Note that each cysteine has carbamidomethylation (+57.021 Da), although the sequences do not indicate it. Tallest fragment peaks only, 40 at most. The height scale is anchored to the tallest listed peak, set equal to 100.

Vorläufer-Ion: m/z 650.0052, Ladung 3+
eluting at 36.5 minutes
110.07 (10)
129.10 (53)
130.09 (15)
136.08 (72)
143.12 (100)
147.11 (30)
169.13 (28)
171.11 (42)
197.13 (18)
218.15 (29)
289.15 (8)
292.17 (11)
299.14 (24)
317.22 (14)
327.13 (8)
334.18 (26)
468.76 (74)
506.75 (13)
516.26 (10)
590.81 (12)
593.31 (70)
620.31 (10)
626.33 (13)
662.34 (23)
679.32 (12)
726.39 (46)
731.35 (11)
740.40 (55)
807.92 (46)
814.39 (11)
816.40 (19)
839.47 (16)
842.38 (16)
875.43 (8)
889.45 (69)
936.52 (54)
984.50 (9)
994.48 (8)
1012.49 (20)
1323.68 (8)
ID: AVYYKYSHPVFFEVAK (0.99)
Mods: none
Backbone bonds with an ion: 12 of 15
Measured neutral mass: 1946.994 Da
Matched peaks: Imm-H at 110.07, y1-H2O+ at 129.10, y1-NH3+ at 130.09, Imm-Y at 136.08, a2+ at 143.12, y1+ at 147.11, int PV-CO at 169.13, b2+ at 171.11, int PV at 197.13, y2+ at 218.15, int YK at 292.17, int YY-CO at 299.14, y3+ at 317.22, int YY at 327.13, b3+ at 334.18, y8++ at 468.76, b8++ at 506.75, int KYSH at 516.26, y14+++ at 593.31, int PVFFE at 620.31, y15+++ at 626.33, y11++ at 662.34, y12++ at 726.39, y6+ at 740.40, y13++ at 807.92, b13++ at 816.40, y7+ at 839.47, b7+ at 875.43, y14++ at 889.45, y8+ at 936.52, a8+ at 984.50, b8-H2O+ at 994.48, b8+ at 1012.49, y11+ at 1323.68

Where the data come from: The sample: run type: standard. Fragmentation technique: HCD. The sample consists of synthetic peptides.